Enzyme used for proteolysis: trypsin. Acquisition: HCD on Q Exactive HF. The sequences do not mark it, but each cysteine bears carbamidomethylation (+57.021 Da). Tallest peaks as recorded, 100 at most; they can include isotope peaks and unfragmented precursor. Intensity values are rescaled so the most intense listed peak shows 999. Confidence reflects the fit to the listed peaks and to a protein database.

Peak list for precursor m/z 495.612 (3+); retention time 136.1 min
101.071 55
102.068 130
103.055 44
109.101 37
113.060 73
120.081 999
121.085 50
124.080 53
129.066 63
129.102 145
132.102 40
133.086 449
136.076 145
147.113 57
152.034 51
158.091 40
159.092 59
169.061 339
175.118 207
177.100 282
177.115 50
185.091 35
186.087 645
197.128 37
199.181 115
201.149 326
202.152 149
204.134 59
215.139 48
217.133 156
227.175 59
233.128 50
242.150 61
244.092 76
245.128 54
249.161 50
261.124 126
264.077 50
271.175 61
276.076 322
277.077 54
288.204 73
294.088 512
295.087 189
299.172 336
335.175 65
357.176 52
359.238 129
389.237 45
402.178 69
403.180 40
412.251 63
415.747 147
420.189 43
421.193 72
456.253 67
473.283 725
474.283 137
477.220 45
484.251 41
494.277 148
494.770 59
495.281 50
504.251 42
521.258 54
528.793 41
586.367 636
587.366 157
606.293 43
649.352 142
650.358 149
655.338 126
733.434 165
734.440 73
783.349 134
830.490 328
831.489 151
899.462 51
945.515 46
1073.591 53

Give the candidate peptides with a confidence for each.
1. GQLLQDPFLNALR 0.99

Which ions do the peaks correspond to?
- imm(Q), 101.071
- imm(F), 120.081
- imm(F) M+1, 121.085
- a2, 158.091
- b2-NH3, 169.061
- y1, 175.118
- b2, 186.087
- internal-LL-CO, 199.181
- internal-PF-CO, 217.133
- internal-LL, 227.175
- internal-QL, 242.150
- internal-QD, 244.092
- internal-PF, 245.128
- a3, 271.175
- y2, 288.204
- b3, 299.172
- internal-LQD, 357.176
- y3, 359.238
- b4, 412.251
- y7^2, 415.747
- y4-NH3, 456.253
- y4, 473.283
- y4 M+1, 474.283
- y5, 586.367
- y5 M+1, 587.366
- b6, 655.338
- y6, 733.434
- y6 M+1, 734.440
- y7, 830.490
- y7 M+1, 831.489
- b8, 899.462
- y8, 945.515

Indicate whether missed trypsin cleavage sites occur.
None were missed.

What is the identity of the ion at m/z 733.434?
The m/z 733.434 peak is y6, meaning the last 6 residues (FLNALR), charge 1+.